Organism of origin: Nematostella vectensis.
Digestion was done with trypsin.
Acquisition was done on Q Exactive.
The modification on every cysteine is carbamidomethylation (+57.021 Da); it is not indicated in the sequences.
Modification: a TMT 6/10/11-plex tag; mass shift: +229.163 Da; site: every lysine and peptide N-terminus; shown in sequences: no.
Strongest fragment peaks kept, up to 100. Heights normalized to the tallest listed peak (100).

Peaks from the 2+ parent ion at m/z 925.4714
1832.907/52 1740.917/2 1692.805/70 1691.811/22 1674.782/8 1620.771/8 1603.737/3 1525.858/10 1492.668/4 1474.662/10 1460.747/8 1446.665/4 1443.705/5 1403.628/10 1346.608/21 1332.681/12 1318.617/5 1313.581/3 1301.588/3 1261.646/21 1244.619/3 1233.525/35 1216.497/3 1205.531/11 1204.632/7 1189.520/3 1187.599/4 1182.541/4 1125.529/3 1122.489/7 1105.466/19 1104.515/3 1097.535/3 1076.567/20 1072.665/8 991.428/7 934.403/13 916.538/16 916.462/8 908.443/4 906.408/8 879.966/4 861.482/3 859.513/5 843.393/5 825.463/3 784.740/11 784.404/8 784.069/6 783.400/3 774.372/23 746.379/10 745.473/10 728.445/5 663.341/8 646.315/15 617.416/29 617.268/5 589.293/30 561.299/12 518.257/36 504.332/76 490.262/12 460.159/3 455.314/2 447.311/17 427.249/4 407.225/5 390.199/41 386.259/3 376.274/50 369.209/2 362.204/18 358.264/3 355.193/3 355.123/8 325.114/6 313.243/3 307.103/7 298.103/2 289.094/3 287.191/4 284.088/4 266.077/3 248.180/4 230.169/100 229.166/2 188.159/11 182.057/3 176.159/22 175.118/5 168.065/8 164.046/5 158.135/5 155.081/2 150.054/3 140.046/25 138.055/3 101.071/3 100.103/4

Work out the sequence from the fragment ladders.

With a charge of 2+, the precursor at m/z 925.4714 amounts to 1848.928 Da as a neutral molecule.

y ions in order from the C-terminus, measured from water plus a proton (19.018):
y1 376.274: +357.256 = K(+229.16)
y2 447.311: +71.037 = A
y3 504.332: +57.021 = G
y4 617.416: +113.084 = L/I
y5 745.473: +128.057 = Q
y6 859.513: +114.040 = N
y7 916.538: +57.025 = G
y8 1076.567: +160.029 = C(+57.02)
y9 1204.632: +128.065 = Q
y10 1261.646: +57.014 = G
y11 1332.681: +71.035 = A
y12 1460.747: +128.066 = Q
Delta mass, final y ion to intact peptide (MH+): 389.19 = C(+57.02) with the terminal +229.16

b series, read from the N-terminus, starting from a proton (1.007):
b1 390.199: +389.192 = C(+57.02) with the terminal +229.16
b2 518.257: +128.058 = Q
b3 589.293: +71.036 = A
b4 646.315: +57.022 = G
b5 774.372: +128.057 = Q
b6 934.403: +160.031 = C(+57.02)
b7 991.428: +57.025 = G
b8 1105.466: +114.038 = N
b9 1233.525: +128.059 = Q
b10 1346.608: +113.083 = L/I
b11 1403.628: +57.020 = G
b12 1474.662: +71.034 = A
Taking water and the last b ion from MH+ leaves 357.26 = K(+229.16)

Match: CQAGQCGNQIGAK, calculated mass 1848.934 Da. Note that the steps do not separate L from I.

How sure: 0.99
Peak assignments: 101.071 [imm. Q] | 230.169 [intact tag] | 289.094 [int(QC)] | 358.264 [y1-H2O] | 362.204 [a1] | 376.274 [y1] | 390.199 [b1] | 447.311 [y2] | 460.159 [int(QCGN)] | 490.262 [a2] | 504.332 [y3] | 518.257 [b2] | 561.299 [a3] | 589.293 [b3] | 617.416 [y4] | 646.315 [b4] | 728.445 [y5-NH3] | 745.473 [y5] | 746.379 [a5] | 774.372 [b5] | 859.513 [y6] | 906.408 [a6] | 916.462 [parent-H2O^2] | 916.538 [y7] | 934.403 [b6] | 991.428 [b7] | 1076.567 [y8] | 1105.466 [b8] | 1187.599 [y9-NH3] | 1204.632 [y9] | 1205.531 [a9] | 1216.497 [b9-NH3] | 1233.525 [b9] | 1244.619 [y10-NH3] | 1261.646 [y10] | 1318.617 [a10] | 1332.681 [y11] | 1346.608 [b10] | 1403.628 [b11] | 1443.705 [y12-NH3] | 1446.665 [a12] | 1460.747 [y12] | 1474.662 [b12]